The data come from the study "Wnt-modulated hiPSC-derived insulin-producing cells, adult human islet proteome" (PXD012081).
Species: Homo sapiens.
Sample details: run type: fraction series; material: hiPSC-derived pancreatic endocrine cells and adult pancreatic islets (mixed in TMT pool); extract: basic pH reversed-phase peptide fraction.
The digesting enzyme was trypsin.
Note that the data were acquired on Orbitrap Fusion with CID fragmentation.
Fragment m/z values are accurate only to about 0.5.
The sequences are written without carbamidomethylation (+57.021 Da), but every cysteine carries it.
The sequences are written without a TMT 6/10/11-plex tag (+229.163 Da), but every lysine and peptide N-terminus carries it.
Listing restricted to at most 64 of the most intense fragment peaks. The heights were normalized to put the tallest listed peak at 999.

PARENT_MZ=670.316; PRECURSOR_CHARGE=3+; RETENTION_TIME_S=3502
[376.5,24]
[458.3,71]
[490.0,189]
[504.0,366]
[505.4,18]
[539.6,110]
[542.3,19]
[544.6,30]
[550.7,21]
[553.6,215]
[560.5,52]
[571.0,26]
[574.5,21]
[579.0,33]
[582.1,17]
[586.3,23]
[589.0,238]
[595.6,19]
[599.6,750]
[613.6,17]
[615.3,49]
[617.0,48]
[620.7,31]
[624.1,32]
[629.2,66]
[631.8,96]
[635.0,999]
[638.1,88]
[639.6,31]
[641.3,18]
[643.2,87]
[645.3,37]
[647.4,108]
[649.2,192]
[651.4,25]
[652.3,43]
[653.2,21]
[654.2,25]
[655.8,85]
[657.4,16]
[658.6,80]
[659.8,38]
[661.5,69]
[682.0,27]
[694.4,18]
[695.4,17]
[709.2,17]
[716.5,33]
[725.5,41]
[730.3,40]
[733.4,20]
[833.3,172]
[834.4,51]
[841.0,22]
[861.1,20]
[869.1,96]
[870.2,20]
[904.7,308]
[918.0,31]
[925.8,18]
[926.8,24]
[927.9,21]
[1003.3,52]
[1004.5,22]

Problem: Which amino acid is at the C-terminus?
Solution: Arginine, written R.

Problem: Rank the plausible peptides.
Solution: DFCGCHVAWSGSQLR
Est. probability: 0.99

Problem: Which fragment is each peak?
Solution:
- 504.0: b6++
- 553.6: b7++
- 571.0: y10++
- 589.0: b8++
- 629.2: y6-H2O
- 647.4: y6
- 652.3: b3
- 653.2: b3 isotope
- 833.3: y7 or y14++
- 869.1: b5
- 870.2: b5 isotope
- 904.7: y8
- 918.0: b14++